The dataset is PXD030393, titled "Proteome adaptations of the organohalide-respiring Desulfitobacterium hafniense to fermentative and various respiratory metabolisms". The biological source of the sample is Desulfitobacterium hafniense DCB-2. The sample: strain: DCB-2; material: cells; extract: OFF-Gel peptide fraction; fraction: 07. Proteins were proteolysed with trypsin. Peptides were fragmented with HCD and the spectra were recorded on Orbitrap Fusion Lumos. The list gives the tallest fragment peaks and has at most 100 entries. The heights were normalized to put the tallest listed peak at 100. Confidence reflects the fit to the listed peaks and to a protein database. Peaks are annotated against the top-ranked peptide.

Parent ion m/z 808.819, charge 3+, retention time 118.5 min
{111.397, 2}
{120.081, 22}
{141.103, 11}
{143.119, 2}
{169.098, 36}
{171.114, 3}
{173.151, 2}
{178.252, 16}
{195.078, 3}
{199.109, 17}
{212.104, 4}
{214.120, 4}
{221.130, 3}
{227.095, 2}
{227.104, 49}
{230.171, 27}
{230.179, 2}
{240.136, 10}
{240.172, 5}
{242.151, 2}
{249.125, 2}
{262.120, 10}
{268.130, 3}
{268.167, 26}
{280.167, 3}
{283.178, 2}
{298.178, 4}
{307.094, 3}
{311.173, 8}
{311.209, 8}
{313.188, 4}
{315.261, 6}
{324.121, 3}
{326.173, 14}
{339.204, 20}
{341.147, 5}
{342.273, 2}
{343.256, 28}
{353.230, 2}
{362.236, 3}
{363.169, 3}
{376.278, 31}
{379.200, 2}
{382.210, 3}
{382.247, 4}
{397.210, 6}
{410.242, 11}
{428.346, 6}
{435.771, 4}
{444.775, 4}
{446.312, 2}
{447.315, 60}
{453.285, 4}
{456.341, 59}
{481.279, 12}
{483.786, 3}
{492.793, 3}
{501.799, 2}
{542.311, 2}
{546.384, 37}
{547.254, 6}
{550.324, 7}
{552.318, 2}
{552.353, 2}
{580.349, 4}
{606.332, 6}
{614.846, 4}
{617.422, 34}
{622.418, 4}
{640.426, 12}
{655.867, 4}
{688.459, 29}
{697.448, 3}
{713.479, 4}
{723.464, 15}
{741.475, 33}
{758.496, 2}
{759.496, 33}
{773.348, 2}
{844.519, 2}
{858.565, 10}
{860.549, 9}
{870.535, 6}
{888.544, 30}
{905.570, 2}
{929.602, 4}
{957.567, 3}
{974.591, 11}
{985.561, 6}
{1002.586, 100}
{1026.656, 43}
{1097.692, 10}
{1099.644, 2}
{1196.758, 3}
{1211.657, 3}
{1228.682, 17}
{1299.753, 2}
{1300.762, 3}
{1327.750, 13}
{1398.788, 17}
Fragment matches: 376.278 is y1, 447.315 is y2, 546.384 is y3, 617.422 is y4, 688.459 is y5, 759.496 is y6, 858.565 is y7, 929.602 is y8, 1026.656 is y9, 1097.692 is y10, 1196.758 is y11, 343.256 is b1, 456.341 is b2, 640.426 is b4, 741.475 is b5, 888.544 is b6, 1002.586 is b7, 1099.644 is b8, 1228.682 is b9, 1327.750 is b10, 1398.788 is b11, 622.418 is b4-18, 723.464 is b5-18, 870.535 is b6-18, 985.561 is b7-17, 1211.657 is b9-17, 315.261 is a1, 428.346 is a2, 713.479 is a5, 860.549 is a6, 974.591 is a7, 1299.753 is a10, 141.103 is int AP-28, 143.119 is int VA-28, 169.098 is int AP, 171.114 is int VA, 199.109 is int PE-28, 212.104 is int NP, 214.120 is int AAA, 221.130 is int TF-28, 227.104 is int PE, 240.136 is int APA, 242.151 is int AVA, 249.125 is int TF, 262.120 is int FN, 268.167 is int VAP, 280.167 is int IPS-18, 298.178 is int IPS, 313.188 is int AVAA, 326.173 is int PEV, 339.204 is int VAPA, 341.147 is int NPE, 363.169 is int TFN, 397.210 is int PEVA, 410.242 is int PAVAA, 481.279 is int PAVAAA, 547.254 is int PSTFN, 120.081 is F immonium, 230.171 is tag ion, 1300.762 is a10 isotope
Proposed sequence: [TMT6plex]-IIPSTFNPEVAPAVAAAVAK[TMT6plex]
Certainty: 99%
Chemical formula: C107[13C]8H188N24[15N]2O30; Cleavages seen: 18 of 19; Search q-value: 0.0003; Source protein: Malate dehydrogenase (Oxaloacetate-decarboxylating) (NADP(+)) (Dhaf_3085, B8G047); Organism: Desulfitobacterium hafniense; Measured neutral mass: 2423.435 Da; Stretches of unproven order: P3-S4